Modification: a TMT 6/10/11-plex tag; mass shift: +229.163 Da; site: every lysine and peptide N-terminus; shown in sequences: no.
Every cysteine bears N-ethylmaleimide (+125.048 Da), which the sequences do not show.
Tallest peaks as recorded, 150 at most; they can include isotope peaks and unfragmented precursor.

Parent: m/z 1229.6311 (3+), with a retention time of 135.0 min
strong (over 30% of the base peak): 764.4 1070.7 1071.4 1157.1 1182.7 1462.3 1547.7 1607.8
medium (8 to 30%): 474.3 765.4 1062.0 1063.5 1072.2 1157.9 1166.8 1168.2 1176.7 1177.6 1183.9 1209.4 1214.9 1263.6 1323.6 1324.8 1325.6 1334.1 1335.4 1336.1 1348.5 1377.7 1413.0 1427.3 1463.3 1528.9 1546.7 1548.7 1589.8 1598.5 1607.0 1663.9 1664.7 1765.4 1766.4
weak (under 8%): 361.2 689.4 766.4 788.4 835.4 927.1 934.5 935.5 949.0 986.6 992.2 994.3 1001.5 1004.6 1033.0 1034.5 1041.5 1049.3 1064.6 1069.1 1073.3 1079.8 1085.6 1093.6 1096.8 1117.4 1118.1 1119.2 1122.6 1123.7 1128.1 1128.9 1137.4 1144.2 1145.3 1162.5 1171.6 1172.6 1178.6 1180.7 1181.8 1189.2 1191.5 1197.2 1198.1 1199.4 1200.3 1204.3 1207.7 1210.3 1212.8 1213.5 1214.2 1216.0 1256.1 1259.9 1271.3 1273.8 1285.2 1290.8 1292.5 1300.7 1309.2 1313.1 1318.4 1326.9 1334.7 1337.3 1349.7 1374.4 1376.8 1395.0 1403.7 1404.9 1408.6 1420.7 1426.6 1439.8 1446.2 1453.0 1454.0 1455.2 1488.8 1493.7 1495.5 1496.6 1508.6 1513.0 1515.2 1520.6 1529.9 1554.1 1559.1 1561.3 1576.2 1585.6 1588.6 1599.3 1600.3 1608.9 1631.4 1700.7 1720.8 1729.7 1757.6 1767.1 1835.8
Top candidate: no peptide assigned
Precursor neutral mass: 3685.871 Da

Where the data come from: This sample is of Mus musculus origin. Proteolytic enzyme: trypsin. Acquisition details: instrument LTQ Orbitrap Velos, fragmentation CID. Fragment tolerance: 0.5 m/z.